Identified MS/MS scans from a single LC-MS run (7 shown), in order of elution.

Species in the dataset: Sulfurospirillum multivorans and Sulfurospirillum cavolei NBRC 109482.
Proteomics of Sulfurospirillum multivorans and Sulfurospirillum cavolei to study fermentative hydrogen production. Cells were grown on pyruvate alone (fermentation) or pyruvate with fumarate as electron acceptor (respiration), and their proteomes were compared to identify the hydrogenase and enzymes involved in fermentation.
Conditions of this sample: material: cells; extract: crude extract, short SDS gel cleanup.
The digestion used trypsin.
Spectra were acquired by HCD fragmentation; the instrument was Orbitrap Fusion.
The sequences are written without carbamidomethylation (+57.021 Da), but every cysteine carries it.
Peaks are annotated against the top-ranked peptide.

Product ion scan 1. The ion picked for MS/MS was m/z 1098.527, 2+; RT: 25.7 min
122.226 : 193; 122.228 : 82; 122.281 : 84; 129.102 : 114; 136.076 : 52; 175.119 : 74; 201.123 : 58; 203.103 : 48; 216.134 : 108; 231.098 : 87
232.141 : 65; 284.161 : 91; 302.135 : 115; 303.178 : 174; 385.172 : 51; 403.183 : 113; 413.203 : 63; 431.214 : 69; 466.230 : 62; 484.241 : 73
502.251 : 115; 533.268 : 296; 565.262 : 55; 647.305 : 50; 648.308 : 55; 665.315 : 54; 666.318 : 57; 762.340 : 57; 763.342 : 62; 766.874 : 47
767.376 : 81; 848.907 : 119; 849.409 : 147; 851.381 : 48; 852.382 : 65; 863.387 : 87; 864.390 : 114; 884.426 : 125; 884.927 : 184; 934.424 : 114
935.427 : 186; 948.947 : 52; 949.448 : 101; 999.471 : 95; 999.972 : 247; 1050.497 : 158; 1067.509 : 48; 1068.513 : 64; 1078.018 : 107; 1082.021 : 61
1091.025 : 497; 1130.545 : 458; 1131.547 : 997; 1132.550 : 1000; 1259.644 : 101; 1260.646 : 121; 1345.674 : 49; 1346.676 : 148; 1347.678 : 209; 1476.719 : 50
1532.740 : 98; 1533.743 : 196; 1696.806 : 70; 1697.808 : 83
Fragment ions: imm(Y) at 136.08 | y1 at 175.12 | b2 at 201.12 | y2 at 232.14 | b3-H2O at 284.16 | int(TEA) at 302.14 | y3 at 303.18 | int(TTEA) at 403.18 | b4-H2O at 413.20 | b4 at 431.21 | b5-H2O at 484.24 | b5 at 502.25 | y5 at 533.27 | b6-H2O at 647.31 | b6 at 665.32 | y7 at 762.34 | b8 at 851.38 | y8 at 863.39 | y9 at 934.42 | y11 at 1130.55 | y13 at 1345.67
Putative peptide: VTTEAYGESKPVATNDTEAGR
How sure: 0.99
Chemical formula: C91H146N26O37
Explained intensity: 26%

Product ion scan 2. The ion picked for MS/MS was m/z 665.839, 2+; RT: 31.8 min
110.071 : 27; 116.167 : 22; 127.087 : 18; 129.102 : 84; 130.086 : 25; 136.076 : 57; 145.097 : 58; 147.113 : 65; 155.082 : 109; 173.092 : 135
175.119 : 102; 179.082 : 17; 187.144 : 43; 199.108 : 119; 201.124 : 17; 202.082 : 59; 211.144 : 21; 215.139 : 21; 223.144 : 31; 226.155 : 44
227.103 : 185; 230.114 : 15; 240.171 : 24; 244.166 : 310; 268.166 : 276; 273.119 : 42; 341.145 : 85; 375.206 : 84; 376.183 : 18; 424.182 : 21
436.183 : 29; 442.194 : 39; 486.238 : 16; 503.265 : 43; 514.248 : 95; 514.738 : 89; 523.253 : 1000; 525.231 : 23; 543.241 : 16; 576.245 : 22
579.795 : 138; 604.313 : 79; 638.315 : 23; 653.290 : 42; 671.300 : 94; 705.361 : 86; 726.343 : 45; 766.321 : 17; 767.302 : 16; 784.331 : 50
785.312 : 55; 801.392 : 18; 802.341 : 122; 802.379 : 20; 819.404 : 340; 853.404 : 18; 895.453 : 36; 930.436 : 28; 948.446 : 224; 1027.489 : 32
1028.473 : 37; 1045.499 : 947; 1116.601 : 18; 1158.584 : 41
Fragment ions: y1-H2O at 129.10 | y1-NH3 at 130.09 | a2 at 145.10 | y1 at 147.11 | b2-H2O at 155.08 | b2 at 173.09 | int(TL-CO) at 187.14 | int(PE-CO) at 199.11 | int(LP) at 211.14 | int(TL) at 215.14 | y2-H2O at 226.16 | int(PE) at 227.10 | int(TQ) at 230.11 | y2 at 244.17 | b3-H2O at 268.17 | int(PEN) at 341.15 | y3 at 375.21 | int(PENT) at 442.19 | y4-NH3 at 486.24 | y4 at 503.27 | y9-H2O++ at 514.25 | y9-NH3++ at 514.74 | y9++ at 523.25 | int(PENTT) at 543.24 | y10++ at 579.80 | y5 at 604.31 | int(PENTTQ) at 671.30 | y6 at 705.36 | y7-H2O at 801.39 | y7-NH3 at 802.38 | y7 at 819.40 | y8-H2O at 930.44 | y8 at 948.45 | y9-H2O at 1027.49 | y9-NH3 at 1028.47 | y9 at 1045.50 | y10 at 1158.58
Putative peptide: ATLPENTTQMPK
How sure: 0.99
Chemical formula: C56H95N15O20S
Explained intensity: 84%

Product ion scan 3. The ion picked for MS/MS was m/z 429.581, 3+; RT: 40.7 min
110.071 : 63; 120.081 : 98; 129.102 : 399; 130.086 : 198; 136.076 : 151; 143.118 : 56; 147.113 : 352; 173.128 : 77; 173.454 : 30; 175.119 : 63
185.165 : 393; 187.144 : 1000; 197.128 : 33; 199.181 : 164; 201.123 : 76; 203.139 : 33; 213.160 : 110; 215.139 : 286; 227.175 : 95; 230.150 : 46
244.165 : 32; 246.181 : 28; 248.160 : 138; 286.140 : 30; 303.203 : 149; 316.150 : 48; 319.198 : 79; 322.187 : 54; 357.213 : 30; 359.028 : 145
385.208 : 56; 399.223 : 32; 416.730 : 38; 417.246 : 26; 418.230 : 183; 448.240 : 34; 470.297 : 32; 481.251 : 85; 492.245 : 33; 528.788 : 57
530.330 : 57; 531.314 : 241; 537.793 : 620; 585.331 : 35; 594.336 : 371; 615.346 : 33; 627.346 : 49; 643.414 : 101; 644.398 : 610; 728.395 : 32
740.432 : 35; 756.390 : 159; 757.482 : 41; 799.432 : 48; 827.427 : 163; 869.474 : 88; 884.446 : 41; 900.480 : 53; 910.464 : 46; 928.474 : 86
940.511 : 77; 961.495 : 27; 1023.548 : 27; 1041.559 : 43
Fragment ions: y1-H2O at 129.10 | y1-NH3 at 130.09 | y1 at 147.11 | a2 at 185.17 | b2 at 213.16 | y2-H2O at 230.15 | y2 at 248.16 | y3 at 319.20 | y7++ at 416.73 | y4 at 448.24 | y8++ at 481.25 | y9-H2O++ at 528.79 | y9++ at 537.79 | y10-H2O++ at 585.33 | y10++ at 594.34 | y8 at 961.50
Putative peptide: VLLERVEEATK
How sure: 0.99
Chemical formula: C56H99N15O19
Explained intensity: 37%

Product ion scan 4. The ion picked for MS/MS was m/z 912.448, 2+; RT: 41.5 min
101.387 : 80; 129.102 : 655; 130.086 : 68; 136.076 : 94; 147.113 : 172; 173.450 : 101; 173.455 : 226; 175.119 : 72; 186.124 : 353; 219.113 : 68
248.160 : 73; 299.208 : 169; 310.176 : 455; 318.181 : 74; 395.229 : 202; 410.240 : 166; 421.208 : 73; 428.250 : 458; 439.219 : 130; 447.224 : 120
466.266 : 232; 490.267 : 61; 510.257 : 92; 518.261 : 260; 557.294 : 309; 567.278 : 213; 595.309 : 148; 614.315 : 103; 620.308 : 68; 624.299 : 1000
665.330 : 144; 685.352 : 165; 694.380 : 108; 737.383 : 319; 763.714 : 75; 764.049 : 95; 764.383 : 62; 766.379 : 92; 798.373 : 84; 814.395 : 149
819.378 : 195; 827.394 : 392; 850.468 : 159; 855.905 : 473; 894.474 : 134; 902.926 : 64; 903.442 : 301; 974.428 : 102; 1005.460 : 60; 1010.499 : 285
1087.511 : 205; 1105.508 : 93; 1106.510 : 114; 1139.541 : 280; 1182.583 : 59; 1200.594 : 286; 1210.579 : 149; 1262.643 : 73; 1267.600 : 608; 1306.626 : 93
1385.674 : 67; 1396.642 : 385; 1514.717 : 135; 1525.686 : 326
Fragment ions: y1-H2O at 129.10 | y1-NH3 at 130.09 | imm(Y) at 136.08 | y1 at 147.11 | int(GK) at 186.12 | b3 at 299.21 | y2 at 310.18 | b4-H2O at 410.24 | y3-H2O at 421.21 | b4 at 428.25 | y3 at 439.22 | y4 at 510.26 | b5 at 557.29 | y5 at 567.28 | b6 at 614.32 | b12-H2O++ at 620.31 | y6 at 624.30 | b7 at 685.35 | y7 at 737.38 | b8 at 814.40 | y15++ at 827.39 | y8 at 850.47 | y16++ at 855.91 | precursor-H2O++ at 903.44 | b9 at 974.43 | y9 at 1010.50 | b10 at 1087.51 | y10 at 1139.54 | b11-H2O at 1182.58 | b11 at 1200.59 | y11 at 1210.58 | y12 at 1267.60 | b14 at 1385.67 | y13 at 1396.64 | b15 at 1514.72 | y14 at 1525.69
Putative peptide: IGKEEGAECLIGGAEYK
How sure: 0.99
Chemical formula: C78H126N20O28S
Explained intensity: 75%

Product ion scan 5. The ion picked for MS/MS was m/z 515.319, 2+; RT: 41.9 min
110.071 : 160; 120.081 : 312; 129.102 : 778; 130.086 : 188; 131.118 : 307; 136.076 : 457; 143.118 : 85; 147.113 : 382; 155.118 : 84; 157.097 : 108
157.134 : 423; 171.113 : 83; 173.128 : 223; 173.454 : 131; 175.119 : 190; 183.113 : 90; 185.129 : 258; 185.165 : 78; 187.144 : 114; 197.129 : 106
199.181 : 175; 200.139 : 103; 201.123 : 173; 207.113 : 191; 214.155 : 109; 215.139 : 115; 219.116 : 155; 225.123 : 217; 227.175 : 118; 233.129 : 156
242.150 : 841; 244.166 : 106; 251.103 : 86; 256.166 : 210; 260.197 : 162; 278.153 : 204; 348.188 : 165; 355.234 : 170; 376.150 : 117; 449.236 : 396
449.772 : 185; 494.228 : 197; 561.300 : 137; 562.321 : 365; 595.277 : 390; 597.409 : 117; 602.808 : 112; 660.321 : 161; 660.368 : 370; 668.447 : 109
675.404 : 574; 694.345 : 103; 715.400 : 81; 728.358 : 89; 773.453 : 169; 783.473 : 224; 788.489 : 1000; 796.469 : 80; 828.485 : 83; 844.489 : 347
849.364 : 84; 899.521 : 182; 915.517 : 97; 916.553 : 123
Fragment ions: y1-H2O at 129.10 | y1-NH3 at 130.09 | y1 at 147.11 | a2 at 214.16 | y4++ at 225.12 | b2 at 242.15 | y3 at 348.19 | b3 at 355.23 | y4 at 449.24 | y8-H2O++ at 449.77 | y5 at 562.32 | y6 at 675.40 | y7 at 788.49 | y8-NH3 at 899.52 | y8 at 916.55
Putative peptide: IQILLTNSK
How sure: 0.99
Chemical formula: C46H84N12O14
Explained intensity: 41%
Probable co-eluting peptide: AKDEFEEVTSEMK/3 at m/z 514.91, with b2 at 200.14 | y2 at 278.15 | y4 at 494.23 | y5 at 595.28 | y6 at 694.35 | b7 at 849.36

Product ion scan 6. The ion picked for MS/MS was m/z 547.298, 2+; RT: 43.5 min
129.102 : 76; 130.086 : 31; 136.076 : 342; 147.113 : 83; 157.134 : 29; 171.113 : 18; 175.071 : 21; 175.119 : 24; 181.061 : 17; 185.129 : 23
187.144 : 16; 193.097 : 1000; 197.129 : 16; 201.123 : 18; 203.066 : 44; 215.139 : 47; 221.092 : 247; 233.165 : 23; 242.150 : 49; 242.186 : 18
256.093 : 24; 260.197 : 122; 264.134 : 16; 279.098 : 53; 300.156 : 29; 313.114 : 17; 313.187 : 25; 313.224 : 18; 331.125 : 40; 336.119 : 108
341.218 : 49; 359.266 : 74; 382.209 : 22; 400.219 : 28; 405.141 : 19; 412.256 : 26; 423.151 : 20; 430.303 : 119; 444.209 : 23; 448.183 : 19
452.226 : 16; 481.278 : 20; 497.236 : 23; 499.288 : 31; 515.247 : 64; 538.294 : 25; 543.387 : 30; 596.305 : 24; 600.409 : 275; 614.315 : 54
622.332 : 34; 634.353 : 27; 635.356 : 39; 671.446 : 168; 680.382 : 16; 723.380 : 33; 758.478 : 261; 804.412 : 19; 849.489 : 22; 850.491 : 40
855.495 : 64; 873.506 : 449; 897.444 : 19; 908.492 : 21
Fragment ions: y1-H2O at 129.10 | y1-NH3 at 130.09 | imm(Y) at 136.08 | y1 at 147.11 | int(IA-CO) at 157.13 | int(GI) at 171.11 | int(DS-CO) at 175.07 | int(IA) at 185.13 | a2 at 193.10 | int(DS) at 203.07 | b2 at 221.09 | int(AGI) at 242.15 | y2-H2O at 242.19 | y2 at 260.20 | int(YD) at 279.10 | int(AGIA) at 313.19 | int(DSAG) at 331.13 | b3 at 336.12 | int(GIAV) at 341.22 | y3 at 359.27 | b4-H2O at 405.14 | b4 at 423.15 | y4 at 430.30 | precursor-H2O++ at 538.29 | y5 at 543.39 | y6 at 600.41 | y7 at 671.45 | y8 at 758.48 | y9-H2O at 855.50 | y9 at 873.51
Putative peptide: GYDSAGIAVLK
How sure: 0.99
Chemical formula: C49H80N12O16
Explained intensity: 81%

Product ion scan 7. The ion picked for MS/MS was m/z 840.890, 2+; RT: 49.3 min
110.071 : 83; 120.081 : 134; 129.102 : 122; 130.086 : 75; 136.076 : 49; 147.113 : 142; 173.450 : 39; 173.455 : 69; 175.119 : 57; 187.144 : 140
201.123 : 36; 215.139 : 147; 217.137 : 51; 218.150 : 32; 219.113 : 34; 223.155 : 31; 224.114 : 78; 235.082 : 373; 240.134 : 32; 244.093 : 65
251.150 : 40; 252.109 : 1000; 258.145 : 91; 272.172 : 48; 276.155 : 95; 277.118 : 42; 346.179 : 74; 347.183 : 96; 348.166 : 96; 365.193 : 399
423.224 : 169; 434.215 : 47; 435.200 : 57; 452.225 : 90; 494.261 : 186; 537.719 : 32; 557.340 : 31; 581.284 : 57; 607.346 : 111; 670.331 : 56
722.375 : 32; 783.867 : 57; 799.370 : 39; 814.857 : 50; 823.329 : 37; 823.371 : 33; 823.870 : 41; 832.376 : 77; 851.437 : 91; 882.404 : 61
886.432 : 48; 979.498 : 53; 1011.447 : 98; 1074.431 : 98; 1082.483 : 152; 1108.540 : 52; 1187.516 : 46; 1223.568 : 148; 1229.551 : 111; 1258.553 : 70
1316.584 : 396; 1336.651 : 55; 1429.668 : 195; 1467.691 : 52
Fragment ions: imm(H) at 110.07 | imm(F) at 120.08 | y1-H2O at 129.10 | y1-NH3 at 130.09 | y1 at 147.11 | int(LS) at 201.12 | int(FA) at 219.11 | int(HL-CO) at 223.16 | a2 at 224.11 | b2-NH3 at 235.08 | int(HL) at 251.15 | b2 at 252.11 | y2-H2O at 258.15 | y2 at 276.16 | int(FE) at 277.12 | b3-H2O at 347.18 | b3-NH3 at 348.17 | b3 at 365.19 | y3 at 423.22 | b4-H2O at 434.22 | b4-NH3 at 435.20 | b4 at 452.23 | y4 at 494.26 | b9++ at 537.72 | b5-H2O at 581.28 | y5 at 607.35 | b6 at 670.33 | y6 at 722.38 | y13++ at 783.87 | b7 at 799.37 | precursor-NH3++ at 832.38 | y7 at 882.40 | y8 at 1011.45 | b9 at 1074.43 | y9 at 1082.48 | b10 at 1187.52 | y10 at 1229.55 | b11 at 1258.55 | y11 at 1316.58 | y12 at 1429.67
Putative peptide: NHLSFAECDIAFEK
How sure: 0.99
Chemical formula: C74H109N19O24S
Explained intensity: 78%